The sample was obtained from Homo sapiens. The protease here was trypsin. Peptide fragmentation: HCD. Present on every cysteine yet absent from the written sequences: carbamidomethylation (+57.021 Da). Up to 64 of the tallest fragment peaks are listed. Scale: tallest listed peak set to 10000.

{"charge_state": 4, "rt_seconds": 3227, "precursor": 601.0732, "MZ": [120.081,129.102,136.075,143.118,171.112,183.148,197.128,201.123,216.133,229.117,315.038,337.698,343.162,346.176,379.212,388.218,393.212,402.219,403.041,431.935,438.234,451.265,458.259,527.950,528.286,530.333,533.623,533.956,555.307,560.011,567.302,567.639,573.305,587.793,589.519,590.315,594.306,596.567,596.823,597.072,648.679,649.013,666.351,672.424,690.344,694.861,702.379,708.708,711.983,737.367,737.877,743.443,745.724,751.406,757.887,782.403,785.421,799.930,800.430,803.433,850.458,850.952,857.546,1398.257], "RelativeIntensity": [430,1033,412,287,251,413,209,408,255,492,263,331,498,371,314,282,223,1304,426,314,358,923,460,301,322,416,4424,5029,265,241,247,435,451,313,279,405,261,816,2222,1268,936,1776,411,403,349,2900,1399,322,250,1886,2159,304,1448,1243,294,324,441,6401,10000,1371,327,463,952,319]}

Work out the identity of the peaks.
120.081 → imm(F)
143.118 → internal-LG-28
171.112 → internal-LG
216.133 → b2
346.176 → internal-PFT
393.212 → b7-18(2+)
402.219 → b7(2+)
458.259 → b4
530.333 → y4
533.623 → y13(3+)
533.956 → y13(3+) isotope
555.307 → b5
567.302 → y14(3+)
567.639 → y14(3+) isotope
573.305 → y9(2+)
596.567 → prec-18(4+)
596.823 → prec-17(4+)
597.072 → prec-17(4+) isotope
648.679 → y16(3+)
649.013 → y16(3+) isotope
666.351 → y10(2+)
694.861 → y11(2+)
702.379 → b6
751.406 → y12(2+)
785.421 → b7-18
799.930 → y13(2+)
800.430 → y13(2+) isotope
803.433 → b7
850.458 → y14(2+)

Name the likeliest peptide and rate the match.
1. SKELPFTPLGWHHNNLELLR: 0.99